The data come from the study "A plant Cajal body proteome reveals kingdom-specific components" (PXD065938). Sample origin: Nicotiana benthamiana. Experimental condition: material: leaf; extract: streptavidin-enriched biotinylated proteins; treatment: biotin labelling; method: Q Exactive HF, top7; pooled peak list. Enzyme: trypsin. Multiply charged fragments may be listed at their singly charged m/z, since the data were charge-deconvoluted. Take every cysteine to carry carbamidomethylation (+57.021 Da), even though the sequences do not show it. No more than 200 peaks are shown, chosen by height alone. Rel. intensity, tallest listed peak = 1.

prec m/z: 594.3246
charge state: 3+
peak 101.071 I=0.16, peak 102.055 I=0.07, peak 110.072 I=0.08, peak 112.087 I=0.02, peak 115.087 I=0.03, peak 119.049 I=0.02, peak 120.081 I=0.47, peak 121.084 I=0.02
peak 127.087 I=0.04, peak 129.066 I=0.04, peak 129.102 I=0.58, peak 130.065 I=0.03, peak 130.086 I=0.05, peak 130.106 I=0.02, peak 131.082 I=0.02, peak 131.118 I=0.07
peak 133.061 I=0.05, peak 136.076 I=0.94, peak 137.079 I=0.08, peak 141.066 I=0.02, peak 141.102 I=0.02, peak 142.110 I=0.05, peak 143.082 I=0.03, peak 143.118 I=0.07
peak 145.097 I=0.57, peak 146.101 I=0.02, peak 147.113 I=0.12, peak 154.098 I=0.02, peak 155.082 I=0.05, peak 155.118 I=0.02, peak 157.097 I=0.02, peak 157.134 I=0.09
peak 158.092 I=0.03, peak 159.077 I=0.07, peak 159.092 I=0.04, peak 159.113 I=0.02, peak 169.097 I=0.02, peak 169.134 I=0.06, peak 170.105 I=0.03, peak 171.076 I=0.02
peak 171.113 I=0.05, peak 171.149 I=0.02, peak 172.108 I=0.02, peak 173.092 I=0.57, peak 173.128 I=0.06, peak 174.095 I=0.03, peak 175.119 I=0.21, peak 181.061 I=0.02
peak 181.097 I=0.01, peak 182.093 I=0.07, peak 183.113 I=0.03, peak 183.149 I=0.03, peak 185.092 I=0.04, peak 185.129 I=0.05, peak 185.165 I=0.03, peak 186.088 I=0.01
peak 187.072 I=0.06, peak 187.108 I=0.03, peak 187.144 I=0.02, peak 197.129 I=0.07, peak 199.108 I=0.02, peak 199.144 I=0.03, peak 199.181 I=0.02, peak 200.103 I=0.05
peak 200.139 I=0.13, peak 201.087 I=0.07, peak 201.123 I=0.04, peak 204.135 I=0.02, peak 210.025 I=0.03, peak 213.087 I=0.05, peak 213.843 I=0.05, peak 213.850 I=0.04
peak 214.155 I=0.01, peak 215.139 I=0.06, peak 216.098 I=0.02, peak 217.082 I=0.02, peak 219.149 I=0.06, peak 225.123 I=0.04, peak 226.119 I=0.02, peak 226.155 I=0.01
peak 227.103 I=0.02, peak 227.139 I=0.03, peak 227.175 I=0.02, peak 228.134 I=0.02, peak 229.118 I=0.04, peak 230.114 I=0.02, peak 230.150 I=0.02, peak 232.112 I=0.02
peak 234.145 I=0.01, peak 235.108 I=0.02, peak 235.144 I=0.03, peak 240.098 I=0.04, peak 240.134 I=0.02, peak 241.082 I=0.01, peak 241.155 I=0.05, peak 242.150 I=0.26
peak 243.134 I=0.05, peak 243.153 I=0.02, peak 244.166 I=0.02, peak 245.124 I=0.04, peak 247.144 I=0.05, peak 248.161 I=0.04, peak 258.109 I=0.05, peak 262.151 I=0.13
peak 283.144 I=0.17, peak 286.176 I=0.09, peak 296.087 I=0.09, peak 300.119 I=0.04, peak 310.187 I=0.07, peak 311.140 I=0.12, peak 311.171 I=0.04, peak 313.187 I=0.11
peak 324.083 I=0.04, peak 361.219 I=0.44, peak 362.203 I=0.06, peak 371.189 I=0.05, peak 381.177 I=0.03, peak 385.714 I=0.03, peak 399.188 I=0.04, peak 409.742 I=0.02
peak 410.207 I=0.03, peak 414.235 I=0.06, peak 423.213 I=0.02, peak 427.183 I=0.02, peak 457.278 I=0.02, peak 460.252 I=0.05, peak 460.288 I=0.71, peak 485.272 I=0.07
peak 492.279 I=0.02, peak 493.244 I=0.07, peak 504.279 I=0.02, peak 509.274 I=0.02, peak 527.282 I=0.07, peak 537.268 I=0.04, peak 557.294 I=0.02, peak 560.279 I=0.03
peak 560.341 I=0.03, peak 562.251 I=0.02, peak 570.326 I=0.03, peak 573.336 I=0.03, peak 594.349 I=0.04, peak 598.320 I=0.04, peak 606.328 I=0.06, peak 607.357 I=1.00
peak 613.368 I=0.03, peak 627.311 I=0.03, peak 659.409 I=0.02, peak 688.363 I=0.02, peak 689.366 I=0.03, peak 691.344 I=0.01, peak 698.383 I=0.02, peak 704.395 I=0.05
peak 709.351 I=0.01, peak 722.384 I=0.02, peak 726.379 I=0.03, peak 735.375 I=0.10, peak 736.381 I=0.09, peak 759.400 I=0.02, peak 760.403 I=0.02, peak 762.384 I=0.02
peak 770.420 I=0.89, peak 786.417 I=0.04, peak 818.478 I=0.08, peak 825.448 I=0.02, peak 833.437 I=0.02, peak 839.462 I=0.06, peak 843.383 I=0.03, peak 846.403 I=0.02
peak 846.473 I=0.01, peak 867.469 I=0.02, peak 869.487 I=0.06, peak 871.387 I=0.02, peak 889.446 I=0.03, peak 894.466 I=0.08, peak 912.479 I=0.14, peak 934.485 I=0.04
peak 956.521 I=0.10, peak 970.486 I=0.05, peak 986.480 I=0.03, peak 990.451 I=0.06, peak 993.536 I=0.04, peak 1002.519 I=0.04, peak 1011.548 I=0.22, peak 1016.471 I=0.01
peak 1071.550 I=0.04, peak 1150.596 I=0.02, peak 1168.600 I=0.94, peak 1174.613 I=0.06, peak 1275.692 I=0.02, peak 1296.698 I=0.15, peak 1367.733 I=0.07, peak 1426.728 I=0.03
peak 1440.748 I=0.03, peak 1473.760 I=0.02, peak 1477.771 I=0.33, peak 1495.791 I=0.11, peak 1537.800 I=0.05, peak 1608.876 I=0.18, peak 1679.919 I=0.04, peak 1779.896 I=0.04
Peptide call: TAIQAKPDSVYFVVSR
How sure: 0.99
Error: +0.0 ppm | Explained intensity: 67% | Bond coverage: 15 of 15 | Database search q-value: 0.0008 | Residues whose order the peaks leave open: none
Interpreted peaks: 175.119 = y1; 262.151 = y2; 361.219 = y3; 460.288 = y4; 607.357 = y5; 770.420 = y6; 385.714 = y6(2+); 869.487 = y7; 956.521 = y8; 1071.550 = y9; 1168.600 = y10; 1296.698 = y11; 1367.733 = y12; 1495.791 = y13; 1608.876 = y14; 1679.919 = y15; 173.092 = b2; 286.176 = b3; 414.235 = b4; 485.272 = b5; 613.368 = b6; 825.448 = b8; 912.479 = b9; 1011.548 = b10; 1174.613 = b11; 158.092 = y1-NH3; 245.124 = y2-NH3; 172.108 = y3-H2O(2+); 1150.596 = y10-H2O; 1477.771 = y13-H2O; 155.082 = b2-H2O; 894.466 = b9-H2O; 993.536 = b10-H2O; 145.097 = a2; 457.278 = a5; 157.134 = internal AI-CO; 159.113 = internal SV-CO; 169.097 = internal SV-H2O; 171.149 = internal VV-CO; 185.092 = internal PD-CO; 185.129 = internal AI; 187.108 = internal SV; 199.144 = internal VV; 200.103 = internal QA; 200.139 = internal AK; 213.087 = internal PD; 214.155 = internal IQ-CO; 219.149 = internal FV-CO; 226.155 = internal KP; 242.150 = internal IQ; 247.144 = internal FV; 283.144 = internal YF-CO; 300.119 = internal PDS; 311.140 = internal YF; 313.187 = internal AIQ; 399.188 = internal PDSV; 410.207 = internal VYF; 509.274 = internal VYFV; 562.251 = internal PDSVY; 101.071 = immonium Q; 112.087 = immonium R-NH3; 120.081 = immonium F; 136.076 = immonium Y; 121.084 = immonium F isotope; 137.079 = immonium Y isotope; 146.101 = a2 isotope; 174.095 = b2 isotope; 243.153 = internal IQ isotope